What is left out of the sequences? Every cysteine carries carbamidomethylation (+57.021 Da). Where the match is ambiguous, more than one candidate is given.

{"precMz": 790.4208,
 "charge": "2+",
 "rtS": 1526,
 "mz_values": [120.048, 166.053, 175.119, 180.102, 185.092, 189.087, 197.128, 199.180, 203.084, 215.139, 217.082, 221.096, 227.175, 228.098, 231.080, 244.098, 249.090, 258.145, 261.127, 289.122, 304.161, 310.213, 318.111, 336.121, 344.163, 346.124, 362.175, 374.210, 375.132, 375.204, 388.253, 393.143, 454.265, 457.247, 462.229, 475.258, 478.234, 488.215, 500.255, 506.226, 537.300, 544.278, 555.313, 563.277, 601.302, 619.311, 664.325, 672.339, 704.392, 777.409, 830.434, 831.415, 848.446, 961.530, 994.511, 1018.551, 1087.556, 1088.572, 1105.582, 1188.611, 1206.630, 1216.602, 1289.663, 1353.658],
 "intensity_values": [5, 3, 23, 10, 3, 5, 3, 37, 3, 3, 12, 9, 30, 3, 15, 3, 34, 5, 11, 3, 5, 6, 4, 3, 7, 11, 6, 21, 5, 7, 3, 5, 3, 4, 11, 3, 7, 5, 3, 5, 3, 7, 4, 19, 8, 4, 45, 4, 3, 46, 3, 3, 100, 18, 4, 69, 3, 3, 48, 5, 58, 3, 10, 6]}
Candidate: LLM[+15.9949]TSGIALTTSAER
Estimated confidence: almost certain, 99%
Modified residues: oxidation on M3 | Molecular formula: C66H118N18O24S | Mass error: -1.1 ppm | Bond coverage: 12 of 14 | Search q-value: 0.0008 | From protein: Actin-2 (H312_02253, A0A059F032) | Residues: 192-206 | Organism: Anncaliia algerae | Precursor neutral mass: 1578.827 Da
Fragment assignments: 175.119: y1, 189.087: int(TS), 197.128: int(LT-H2O), 199.180: a2, 215.139: int(LT), 221.096: int(M[+15.9949]T-CO), 227.175: b2, 231.080: int(M[+15.9949]T-H2O), 249.090: int(M[+15.9949]T), 258.145: int(SGI), 261.127: int(LM[+15.9949]), 304.161: y2, 310.213: b3-CH4SO, 318.111: int(M[+15.9949]TS-H2O), 336.121: int(M[+15.9949]TS), 344.163: int(LM[+15.9949]T-H2O), 362.175: int(LM[+15.9949]T), 374.210: b3, 393.143: int(M[+15.9949]TSG), 457.247: b4-H2O, 462.229: y4, 475.258: b4, 544.278: b5-H2O, 555.313: b6-CH4SO, 563.277: y5, 601.302: b6-H2O, 619.311: b6, 664.325: y6, 777.409: y7, 830.434: y8-H2O, 831.415: y8-NH3, 848.446: y8, 961.530: y9, 1018.551: y10, 1105.582: y11, 1188.611: y12-H2O, 1206.630: y12, 1289.663: y13-CH4SO, 1353.658: y13

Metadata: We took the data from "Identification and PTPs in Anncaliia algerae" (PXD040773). The sample analysed here came from Anncaliia algerae. The sample: material: purified polar tubes from germinated spores; extract: total extract: 2.5% SDS with 100 mM DTT. The peptides come from proteins digested with trypsin. Fragmentation: HCD; instrument: Q Exactive HF.